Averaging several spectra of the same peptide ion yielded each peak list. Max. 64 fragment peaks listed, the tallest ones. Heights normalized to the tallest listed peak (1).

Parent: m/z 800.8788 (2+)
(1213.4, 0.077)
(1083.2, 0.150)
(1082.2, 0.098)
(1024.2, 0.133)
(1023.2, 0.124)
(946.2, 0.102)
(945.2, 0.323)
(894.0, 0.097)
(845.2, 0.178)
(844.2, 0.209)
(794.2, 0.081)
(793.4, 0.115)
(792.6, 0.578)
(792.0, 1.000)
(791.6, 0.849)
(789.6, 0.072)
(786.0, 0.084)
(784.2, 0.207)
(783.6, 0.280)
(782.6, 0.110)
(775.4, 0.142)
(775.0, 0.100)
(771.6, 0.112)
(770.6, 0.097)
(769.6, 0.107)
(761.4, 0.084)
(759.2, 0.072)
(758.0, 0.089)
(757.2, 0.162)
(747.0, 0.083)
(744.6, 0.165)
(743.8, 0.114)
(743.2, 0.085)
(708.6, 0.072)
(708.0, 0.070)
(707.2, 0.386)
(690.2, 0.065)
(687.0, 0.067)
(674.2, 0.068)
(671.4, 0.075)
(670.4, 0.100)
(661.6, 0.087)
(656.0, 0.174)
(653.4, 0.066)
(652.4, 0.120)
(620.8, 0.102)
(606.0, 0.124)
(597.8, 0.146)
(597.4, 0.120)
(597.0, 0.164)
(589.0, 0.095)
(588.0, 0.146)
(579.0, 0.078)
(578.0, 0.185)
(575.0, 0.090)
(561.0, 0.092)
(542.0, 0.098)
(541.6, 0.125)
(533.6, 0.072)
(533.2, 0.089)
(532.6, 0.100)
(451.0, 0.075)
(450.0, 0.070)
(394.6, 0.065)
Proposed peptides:
#1 FLEEHTHEQQFR	0.99
Modified residues: none; Calculated monoisotopic mass: 1599.7430 Da; Explained intensity: 34%
Fragment matches: 450.0 y3, 578.0 y4, 707.2 y5, 844.2 y6, 945.2 y7, 1082.2 y8, 541.6 y8++, 656.0 b5, 757.2 b6, 894.0 b7, 1023.2 b8, 561.0 y4-NH3, 690.2 y5-NH3, 792.0 parent-H2O++, 579.0 y4 13C, 946.2 y7 13C

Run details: The analysed material came from Danio rerio. Fragmentation was done with CID. The fragment scans are low resolution (about ±0.5 m/z).